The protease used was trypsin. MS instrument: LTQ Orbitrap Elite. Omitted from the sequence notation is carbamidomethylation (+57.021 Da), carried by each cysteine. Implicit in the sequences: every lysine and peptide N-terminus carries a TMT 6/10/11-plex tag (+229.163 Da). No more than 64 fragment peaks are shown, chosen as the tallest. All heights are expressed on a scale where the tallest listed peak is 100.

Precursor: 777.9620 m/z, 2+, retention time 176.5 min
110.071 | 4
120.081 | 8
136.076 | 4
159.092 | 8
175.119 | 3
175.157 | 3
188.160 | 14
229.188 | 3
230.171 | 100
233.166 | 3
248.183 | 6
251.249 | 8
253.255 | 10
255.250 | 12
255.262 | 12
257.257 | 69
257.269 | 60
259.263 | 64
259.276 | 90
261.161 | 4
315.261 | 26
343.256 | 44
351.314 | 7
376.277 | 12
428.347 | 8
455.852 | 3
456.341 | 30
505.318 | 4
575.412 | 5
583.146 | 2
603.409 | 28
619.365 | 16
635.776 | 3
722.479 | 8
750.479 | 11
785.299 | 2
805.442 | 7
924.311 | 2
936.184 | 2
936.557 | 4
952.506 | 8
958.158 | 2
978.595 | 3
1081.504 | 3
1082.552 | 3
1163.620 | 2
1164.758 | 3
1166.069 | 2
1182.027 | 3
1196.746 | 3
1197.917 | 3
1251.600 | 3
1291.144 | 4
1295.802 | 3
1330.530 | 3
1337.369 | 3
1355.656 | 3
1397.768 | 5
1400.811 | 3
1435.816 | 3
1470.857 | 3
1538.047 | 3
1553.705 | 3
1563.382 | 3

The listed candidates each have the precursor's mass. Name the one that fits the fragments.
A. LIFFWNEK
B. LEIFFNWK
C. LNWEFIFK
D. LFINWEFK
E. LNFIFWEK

Option A: LIFFWNEK. How many b and y ions does each candidate match? 10 for A, 2 for B, 2 for C, 4 for D and 3 for E.

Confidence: high, 99%
Assigned peaks: 120.08 (F immonium); 159.09 (W immonium); 230.17 (whole tag); 315.26 (a1); 343.26 (b1); 376.28 (y1); 428.35 (a2); 456.34 (b2); 505.32 (y2); 575.41 (a3); 603.41 (b3); 619.37 (y3); 722.48 (a4); 750.48 (b4); 805.44 (y4); 936.56 (b5); 952.51 (y5); 1082.55 (y6-NH3)